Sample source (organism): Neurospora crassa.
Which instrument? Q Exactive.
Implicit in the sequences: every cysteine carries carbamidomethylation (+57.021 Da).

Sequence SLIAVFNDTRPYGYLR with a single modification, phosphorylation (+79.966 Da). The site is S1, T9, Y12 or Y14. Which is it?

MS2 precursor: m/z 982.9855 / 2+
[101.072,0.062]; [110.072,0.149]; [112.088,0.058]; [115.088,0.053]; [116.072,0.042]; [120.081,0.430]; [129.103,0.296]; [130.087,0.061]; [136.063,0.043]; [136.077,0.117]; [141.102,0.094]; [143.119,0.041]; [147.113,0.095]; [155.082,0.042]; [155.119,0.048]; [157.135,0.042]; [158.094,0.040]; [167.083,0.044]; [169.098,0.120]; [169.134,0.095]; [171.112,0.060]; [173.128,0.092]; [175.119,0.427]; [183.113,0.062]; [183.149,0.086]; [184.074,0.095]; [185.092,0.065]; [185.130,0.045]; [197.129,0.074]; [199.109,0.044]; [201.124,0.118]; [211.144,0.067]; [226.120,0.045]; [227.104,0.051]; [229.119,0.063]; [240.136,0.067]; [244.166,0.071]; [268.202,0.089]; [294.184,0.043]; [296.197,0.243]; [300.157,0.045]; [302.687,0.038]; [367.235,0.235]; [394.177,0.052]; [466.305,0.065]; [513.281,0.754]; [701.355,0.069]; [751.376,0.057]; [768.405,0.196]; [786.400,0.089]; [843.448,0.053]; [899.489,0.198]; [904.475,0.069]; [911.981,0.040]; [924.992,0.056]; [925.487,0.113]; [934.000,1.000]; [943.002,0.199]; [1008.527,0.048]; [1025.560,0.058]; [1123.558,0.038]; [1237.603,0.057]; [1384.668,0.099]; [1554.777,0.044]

The peptide is S[Phospho]LIAVFNDTRPYGYLR; the site is S1. Evidence: y8++ at 513.281, y13++ at 786.400 and y15++ at 899.489. Fits S1. Does not fit T9. y8++ at 513.281, y6 at 768.405 and y15++ at 899.489 can be matched with the modification on S1, but not with it on Y12. Take y8++ at 513.281, y6 at 768.405 and y15++ at 899.489: this evidence fits S1 and not Y14.

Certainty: 0.99
Peaks accounted for: {"immonium R-NH3": 112.088, "immonium F": 120.081, "immonium Y": 136.077, "internal AV-CO": 143.119, "internal IA-CO": 157.135, "y1-NH3": 158.094, "internal AV": 171.112, "y1": 175.119, "b2-H3PO4": 183.113, "internal IA": 185.130, "b3-H3PO4": 296.197, "b4-H3PO4": 367.235, "b3": 394.177, "b5-H3PO4": 466.305, "y8++": 513.281, "y11++": 701.355, "y6-NH3": 751.376, "y6": 768.405, "y13++": 786.400, "y15++": 899.489, "precursor-H3PO4++": 934.000, "y8-NH3": 1008.527, "y8": 1025.560, "y9-NH3": 1123.558, "y10-NH3": 1237.603, "y11-NH3": 1384.668, "y13-NH3": 1554.777}